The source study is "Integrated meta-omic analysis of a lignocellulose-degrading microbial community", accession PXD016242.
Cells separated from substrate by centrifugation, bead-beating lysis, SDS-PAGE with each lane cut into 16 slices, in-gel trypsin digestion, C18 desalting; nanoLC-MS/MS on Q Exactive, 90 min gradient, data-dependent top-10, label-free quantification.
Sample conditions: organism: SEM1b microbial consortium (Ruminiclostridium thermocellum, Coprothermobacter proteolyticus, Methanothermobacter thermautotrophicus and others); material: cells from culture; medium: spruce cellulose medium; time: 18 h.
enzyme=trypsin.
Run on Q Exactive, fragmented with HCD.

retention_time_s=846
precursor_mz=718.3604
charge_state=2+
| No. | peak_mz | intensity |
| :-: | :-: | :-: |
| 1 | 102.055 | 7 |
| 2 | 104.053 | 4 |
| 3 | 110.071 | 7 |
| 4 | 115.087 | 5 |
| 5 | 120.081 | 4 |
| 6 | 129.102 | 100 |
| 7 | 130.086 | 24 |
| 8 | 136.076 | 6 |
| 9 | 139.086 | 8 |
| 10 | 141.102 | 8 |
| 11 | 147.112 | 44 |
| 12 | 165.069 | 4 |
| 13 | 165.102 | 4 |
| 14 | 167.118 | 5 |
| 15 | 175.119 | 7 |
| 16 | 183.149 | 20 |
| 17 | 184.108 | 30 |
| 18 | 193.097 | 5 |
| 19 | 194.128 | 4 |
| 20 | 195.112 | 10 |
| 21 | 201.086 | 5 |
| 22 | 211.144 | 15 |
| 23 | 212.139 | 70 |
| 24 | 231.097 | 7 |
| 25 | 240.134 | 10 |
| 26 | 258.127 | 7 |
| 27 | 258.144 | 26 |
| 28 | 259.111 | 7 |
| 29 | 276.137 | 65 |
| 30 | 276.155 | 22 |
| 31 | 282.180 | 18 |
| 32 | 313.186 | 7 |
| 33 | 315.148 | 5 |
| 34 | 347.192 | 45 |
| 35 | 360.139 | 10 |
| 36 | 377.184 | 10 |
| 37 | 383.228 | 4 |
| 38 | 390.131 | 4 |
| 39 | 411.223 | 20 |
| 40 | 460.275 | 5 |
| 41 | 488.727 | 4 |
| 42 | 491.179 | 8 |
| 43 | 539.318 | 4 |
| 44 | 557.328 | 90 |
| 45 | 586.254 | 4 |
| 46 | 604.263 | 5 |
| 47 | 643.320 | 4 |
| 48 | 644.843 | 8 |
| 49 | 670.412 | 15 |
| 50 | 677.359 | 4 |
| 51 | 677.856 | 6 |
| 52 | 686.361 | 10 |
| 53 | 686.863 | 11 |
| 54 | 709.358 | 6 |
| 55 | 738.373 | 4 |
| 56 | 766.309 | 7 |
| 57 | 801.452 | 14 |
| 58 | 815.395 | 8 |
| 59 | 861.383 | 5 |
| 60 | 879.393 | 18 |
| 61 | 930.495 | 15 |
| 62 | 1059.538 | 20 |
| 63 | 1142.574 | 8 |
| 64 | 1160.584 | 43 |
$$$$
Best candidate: unidentified